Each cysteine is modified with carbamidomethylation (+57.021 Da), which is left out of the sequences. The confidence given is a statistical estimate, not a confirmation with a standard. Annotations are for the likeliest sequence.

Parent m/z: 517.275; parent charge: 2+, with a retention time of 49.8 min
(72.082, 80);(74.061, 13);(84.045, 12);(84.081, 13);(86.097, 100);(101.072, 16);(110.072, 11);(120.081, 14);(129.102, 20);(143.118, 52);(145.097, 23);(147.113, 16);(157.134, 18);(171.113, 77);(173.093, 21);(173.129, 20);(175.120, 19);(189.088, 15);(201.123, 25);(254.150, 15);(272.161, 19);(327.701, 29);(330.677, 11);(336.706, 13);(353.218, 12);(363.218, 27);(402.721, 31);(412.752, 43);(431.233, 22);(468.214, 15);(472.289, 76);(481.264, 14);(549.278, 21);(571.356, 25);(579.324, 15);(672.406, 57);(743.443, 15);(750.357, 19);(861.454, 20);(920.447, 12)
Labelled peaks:
175.120: y1 +R
579.324: y5
402.721: y7²⁺ +PQ
861.454: y8 +G
431.233: y8²⁺
173.093: b2 +TA
74.061: a1
145.097: a2
84.045: Q-NH3 immonium
86.097: L/I immonium
101.072: Q immonium
120.081: F immonium
Suggested sequence: TAGPQSGFLR
Confidence: highly likely
Mods: none
Chemical formula: C45H72N14O14
Monoisotopic mass: 1032.5352 Da
Intensity explained: 29%
Cleavages seen: 4 of 9
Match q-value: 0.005
Neutral mass: 1032.535 Da

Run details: Species in the dataset: Caenorhabditis briggsae and Pristionchus pacificus. Sample details: material: whole animals (gravid adults); genotype: wild type; treatment: IgG control (rabbit IgG); time: adult; extract: immunoprecipitation. Enzymatic digestion was performed using trypsin. Note that the data were acquired on Q Exactive Plus with HCD fragmentation.